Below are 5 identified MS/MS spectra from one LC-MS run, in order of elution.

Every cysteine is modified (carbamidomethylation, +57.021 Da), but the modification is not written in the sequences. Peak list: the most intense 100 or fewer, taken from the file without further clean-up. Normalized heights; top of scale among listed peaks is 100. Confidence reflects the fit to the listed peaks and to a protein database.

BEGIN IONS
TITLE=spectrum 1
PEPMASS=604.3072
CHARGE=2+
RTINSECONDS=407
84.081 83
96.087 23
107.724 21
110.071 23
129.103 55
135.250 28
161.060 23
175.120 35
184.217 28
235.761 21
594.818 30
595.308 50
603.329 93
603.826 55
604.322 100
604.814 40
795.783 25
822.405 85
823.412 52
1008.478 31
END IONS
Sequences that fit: {"KADAPAGSYTAR": "90%"}
Taxon: Aspergillus brasiliensis
Observed mass: 1206.600 Da
Identified fragments: 84.08 immonium K-NH3 | 175.12 y(1) | 595.31 p-H2O^2+ | 822.41 y(8) | 823.41 y(8) 13C | 1008.48 y(10)

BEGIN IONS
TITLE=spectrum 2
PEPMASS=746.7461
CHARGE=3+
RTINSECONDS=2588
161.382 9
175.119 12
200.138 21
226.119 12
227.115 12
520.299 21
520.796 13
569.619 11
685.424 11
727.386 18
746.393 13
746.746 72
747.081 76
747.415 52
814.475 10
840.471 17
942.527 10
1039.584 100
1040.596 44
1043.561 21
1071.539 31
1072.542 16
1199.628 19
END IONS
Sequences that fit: {"SRPLCIICAKPQEVQIVAR": "90%"}
Taxon: Aspergillus brasiliensis
Observed mass: 2237.216 Da
Identified fragments: 175.12 y(1) | 200.14 internal AK | 226.12 internal PQ | 227.12 b(2)-NH3 | 520.30 y(9)^2+ | 520.80 y(9)^2+ 13C | 685.42 y(6) | 727.39 b(6) | 746.75 p^3+ | 747.08 p^3+ 13C | 747.42 p^3+ 13C2 | 814.48 y(7) | 840.47 b(7) | 942.53 y(8) | 1039.58 y(9) | 1040.60 y(9) 13C | 1071.54 b(9) | 1072.54 b(9) 13C | 1199.63 b(10)

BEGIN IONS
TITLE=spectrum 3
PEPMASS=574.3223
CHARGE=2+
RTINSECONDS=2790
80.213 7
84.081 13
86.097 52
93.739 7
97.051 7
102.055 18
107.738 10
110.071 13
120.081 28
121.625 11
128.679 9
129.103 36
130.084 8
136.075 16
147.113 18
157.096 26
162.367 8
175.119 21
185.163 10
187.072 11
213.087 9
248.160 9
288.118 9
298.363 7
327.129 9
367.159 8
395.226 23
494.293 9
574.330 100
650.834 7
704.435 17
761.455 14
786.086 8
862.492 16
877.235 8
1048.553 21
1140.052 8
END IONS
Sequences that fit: {"VGETGPLVFTK": "99%"}
Taxon: Aspergillus brasiliensis
Observed mass: 1146.630 Da
Identified fragments: 84.08 immonium K-NH3 | 86.10 immonium L/I | 102.06 immonium E | 120.08 immonium F | 129.10 a(2) | 130.08 y(1)-NH3 | 147.11 y(1) | 157.10 b(2) | 187.07 internal GE | 248.16 y(2) | 288.12 internal GET | 395.23 y(3) | 494.29 y(4) | 704.44 y(6) | 761.46 y(7) | 862.49 y(8) | 1048.55 y(10)

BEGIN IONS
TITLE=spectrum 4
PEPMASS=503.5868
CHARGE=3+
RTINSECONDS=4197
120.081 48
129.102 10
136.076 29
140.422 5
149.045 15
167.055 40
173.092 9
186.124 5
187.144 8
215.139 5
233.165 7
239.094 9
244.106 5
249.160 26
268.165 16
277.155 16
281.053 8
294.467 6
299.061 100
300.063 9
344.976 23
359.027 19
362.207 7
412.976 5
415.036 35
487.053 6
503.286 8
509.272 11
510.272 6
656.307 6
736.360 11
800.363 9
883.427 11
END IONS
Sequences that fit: {"ATIYLFGSM[Oxidation]FNTK": "90%"}
Taxon: Aspergillus brasiliensis
Observed mass: 1507.739 Da
Identified fragments: 120.08 immonium F | 129.10 y(1)-H2O | 136.08 immonium Y | 173.09 b(2) | 268.17 b(3)-H2O | 362.21 y(3) | 509.27 y(4) | 510.27 y(4) 13C | 656.31 y(5) | 736.36 y(7)-CH4SO | 800.36 y(7) | 883.43 y(8)-CH4SO

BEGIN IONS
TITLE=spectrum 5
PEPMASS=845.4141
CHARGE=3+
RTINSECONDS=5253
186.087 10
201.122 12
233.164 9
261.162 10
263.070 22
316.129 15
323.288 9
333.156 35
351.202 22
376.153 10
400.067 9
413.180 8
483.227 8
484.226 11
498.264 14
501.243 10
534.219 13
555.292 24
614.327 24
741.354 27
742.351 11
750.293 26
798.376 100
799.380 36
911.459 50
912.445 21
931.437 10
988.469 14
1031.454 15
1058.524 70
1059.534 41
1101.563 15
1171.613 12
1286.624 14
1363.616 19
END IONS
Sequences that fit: {"QGFPAITDTGIM[Oxidation]DIFLGGEGFGFK": "99%"}
Taxon: Aspergillus brasiliensis
Observed mass: 2533.220 Da
Identified fragments: 186.09 b(2) | 263.07 internal M[Oxidation]D | 316.13 b(3)-NH3 | 333.16 b(3) | 351.20 y(3) | 376.15 internal IM[Oxidation]D | 413.18 b(4)-NH3 | 483.23 b(5)-H2O | 498.26 y(4) | 501.24 b(5) | 555.29 y(5) | 614.33 b(6) | 741.35 y(7) | 742.35 y(7) 13C | 798.38 y(8) | 799.38 y(8) 13C | 911.46 y(9) | 931.44 b(9) | 988.47 b(10) | 1058.52 y(10) | 1059.53 y(10) 13C | 1101.56 b(11) | 1171.61 y(11) | 1286.62 y(12) | 1363.62 b(13)

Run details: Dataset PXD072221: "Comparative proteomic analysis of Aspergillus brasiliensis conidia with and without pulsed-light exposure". In terms of species, the sample is from Aspergillus brasiliensis CBS 101740. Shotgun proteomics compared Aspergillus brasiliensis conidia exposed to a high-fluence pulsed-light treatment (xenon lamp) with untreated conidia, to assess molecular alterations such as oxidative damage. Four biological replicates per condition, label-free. The sample: strain: CBS 101740; material: conidia; treatment: pulsed light; dose: 1.24 J/cm2. Peptides were generated by digestion with trypsin. The experiment used Q Exactive HF as its mass spectrometer.